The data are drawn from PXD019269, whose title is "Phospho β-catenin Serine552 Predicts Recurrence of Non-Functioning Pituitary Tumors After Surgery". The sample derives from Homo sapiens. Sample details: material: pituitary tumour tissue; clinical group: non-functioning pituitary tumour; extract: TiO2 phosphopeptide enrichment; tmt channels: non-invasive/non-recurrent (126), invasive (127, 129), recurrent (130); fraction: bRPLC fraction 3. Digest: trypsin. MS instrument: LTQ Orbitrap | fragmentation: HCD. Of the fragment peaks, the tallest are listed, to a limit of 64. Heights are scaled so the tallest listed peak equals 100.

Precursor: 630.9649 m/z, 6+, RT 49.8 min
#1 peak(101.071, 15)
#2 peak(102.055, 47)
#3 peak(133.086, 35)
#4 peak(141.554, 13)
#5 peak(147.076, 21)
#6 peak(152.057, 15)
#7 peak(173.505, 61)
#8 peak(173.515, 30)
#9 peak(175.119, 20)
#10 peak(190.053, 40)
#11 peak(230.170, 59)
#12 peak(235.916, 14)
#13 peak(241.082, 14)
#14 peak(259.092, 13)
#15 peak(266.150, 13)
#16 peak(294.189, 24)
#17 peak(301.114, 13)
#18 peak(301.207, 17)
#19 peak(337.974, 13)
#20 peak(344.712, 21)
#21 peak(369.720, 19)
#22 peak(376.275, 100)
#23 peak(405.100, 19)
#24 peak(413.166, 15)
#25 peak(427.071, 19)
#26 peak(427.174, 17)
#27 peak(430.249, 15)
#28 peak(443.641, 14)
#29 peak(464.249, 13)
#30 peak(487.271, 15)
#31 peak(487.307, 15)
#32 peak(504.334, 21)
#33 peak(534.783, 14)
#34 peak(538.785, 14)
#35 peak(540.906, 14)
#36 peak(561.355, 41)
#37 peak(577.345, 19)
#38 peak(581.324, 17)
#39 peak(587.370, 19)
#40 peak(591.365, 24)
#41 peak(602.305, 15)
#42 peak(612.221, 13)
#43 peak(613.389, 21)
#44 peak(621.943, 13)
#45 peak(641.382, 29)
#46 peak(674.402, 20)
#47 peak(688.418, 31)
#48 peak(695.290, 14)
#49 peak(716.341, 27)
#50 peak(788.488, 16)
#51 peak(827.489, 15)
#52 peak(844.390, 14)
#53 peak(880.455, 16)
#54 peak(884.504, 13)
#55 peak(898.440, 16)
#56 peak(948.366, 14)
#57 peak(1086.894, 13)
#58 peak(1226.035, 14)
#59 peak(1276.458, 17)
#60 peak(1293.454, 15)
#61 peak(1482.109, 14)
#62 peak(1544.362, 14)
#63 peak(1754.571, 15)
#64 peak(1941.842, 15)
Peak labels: imm. Q (101.071), imm. E (102.055), intact tag (230.170), int. PPA (266.150), b1 (301.207), y4 2+ (344.712), y1 (376.275), int. PGEE (413.166), b2 (430.249), b3 (487.271), y2-NH3 (487.307), y2 (504.334), y9 2+ (577.345), y3 (591.365), y4 (688.418), b5 (716.341), b6 (844.390)
What it could be:
* [TMT6plex]-AEGN[Deamidated]NQAPGEEEEEEEEATNTHPPASLPSQK[TMT6plex] via the M+2 peak | more likely than not, 80%
* [TMT6plex]-AEGNN[Deamidated]QAPGEEEEEEEEATNTHPPASLPSQK[TMT6plex] via the M+2 peak | less likely, 10%
Protein: Chromogranin-A (CHGA, P10645)
Residues: 163-193
Measured neutral mass: 3779.746 Da (M+2 peak)